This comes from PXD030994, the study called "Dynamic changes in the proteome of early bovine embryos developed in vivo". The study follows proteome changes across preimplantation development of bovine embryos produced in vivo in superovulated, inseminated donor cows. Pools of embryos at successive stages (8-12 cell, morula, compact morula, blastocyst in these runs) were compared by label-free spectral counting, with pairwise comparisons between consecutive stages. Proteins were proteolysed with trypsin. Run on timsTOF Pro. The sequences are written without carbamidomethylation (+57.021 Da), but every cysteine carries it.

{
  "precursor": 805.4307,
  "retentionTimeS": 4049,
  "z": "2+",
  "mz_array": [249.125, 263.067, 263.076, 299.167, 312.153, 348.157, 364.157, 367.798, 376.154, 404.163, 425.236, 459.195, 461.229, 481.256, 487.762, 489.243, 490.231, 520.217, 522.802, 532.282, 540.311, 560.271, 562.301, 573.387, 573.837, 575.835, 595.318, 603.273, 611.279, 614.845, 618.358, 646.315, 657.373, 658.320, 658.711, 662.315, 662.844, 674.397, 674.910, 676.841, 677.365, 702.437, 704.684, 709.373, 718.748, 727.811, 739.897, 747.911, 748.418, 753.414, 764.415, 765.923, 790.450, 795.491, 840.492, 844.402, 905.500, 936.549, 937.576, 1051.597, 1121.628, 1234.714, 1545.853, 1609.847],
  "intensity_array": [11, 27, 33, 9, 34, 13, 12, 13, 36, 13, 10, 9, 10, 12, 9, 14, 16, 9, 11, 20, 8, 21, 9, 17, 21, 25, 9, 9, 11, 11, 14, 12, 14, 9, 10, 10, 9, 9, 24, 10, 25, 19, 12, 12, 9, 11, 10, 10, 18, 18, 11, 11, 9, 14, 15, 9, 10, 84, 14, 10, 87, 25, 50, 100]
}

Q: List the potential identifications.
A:
  DM[Oxidation]LLANPHELSLLK	99%

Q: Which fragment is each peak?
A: b2 (263.067); b3-CH4SO (312.153); a3 (348.157); internal-PHE (364.157); b3 (376.154); b4-CH4SO (425.236); b4 (489.243); b5 (560.271); y5 (573.387); y12++ (674.397); y6 (702.437); y13++ (747.911); y8 (936.549); y10 (1121.628); y11 (1234.714); prec (1609.847)

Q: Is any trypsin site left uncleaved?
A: The peptide contains none.

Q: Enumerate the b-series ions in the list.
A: b2, b3, b4 and b5.

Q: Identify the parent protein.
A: DNA damage inducible 1 homolog 2 (DDI2, G3MYQ6), residues 140 to 153.

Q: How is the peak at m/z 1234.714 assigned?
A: The ion y11 accounts for m/z 1234.714: the last 11 residues (LANPHELSLLK), charge 1+.